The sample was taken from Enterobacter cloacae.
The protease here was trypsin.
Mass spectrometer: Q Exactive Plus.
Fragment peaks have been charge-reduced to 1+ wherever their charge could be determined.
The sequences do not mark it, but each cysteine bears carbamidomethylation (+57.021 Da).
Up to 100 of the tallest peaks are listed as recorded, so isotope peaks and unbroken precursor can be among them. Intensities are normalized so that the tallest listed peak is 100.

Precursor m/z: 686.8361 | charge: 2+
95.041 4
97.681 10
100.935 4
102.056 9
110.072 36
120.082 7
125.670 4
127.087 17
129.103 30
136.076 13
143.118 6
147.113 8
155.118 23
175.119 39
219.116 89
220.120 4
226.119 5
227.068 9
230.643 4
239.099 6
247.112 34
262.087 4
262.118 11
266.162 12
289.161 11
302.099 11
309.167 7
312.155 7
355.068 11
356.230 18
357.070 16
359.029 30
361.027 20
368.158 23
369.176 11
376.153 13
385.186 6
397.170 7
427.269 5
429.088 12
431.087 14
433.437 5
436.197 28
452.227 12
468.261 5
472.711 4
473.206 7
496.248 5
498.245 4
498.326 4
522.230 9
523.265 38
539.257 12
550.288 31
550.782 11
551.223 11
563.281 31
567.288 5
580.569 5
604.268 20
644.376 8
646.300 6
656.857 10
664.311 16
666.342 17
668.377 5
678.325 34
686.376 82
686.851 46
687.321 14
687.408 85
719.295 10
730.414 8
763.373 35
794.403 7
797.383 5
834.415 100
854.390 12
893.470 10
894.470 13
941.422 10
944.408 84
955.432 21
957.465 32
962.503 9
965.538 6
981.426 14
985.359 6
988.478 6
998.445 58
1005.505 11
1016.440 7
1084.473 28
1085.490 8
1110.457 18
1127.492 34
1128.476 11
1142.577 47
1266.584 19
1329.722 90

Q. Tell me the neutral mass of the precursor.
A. Neutral mass: 1371.658 Da; formula: (m/z − 1.00728) × 2.

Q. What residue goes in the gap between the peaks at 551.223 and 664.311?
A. Gap of 113.088 observed, consistent with residue mass 113.084 for leucine or isoleucine (L/I).

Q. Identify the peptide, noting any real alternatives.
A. TEHK[Carbamyl]AVLDTCR (probable)

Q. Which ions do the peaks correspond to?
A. 175.119: y1, 436.197: y3, 551.223: y4, 664.311: y5, 763.373: y6, 834.415: y7, 1005.505: y8, 1142.577: y9, 368.158: b3, 539.257: b4, 646.300: y5-18, 988.478: y8-17, 563.281: y9-17^2, 522.230: b4-17, 678.325: prec-17^2, 102.056: immonium E, 110.072: immonium H